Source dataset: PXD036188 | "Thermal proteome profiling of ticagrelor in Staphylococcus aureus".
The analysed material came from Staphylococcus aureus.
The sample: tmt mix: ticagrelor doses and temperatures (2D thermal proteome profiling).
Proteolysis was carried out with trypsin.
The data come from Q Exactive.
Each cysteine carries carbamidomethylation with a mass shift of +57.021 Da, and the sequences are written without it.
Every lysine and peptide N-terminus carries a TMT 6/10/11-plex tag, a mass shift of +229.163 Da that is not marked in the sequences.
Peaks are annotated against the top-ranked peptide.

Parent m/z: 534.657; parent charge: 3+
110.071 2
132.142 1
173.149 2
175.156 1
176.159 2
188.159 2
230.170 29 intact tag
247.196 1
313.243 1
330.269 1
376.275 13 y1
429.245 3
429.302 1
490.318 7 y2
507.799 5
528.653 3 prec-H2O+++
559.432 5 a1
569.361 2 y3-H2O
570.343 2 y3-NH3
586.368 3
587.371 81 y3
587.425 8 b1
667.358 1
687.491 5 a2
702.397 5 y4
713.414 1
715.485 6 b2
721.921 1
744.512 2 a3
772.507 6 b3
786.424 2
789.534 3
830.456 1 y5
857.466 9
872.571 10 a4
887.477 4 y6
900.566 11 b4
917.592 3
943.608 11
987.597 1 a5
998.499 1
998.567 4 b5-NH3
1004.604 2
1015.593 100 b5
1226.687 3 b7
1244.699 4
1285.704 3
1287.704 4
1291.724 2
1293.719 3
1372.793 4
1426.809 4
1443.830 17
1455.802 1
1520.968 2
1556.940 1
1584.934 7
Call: KQGQDPNK
P(correct): 99%
Modified residues: only the fixed ones
Intensity explained: 73%
Bond coverage: 7 of 7
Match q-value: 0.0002
Precursor neutral mass: 1600.949 Da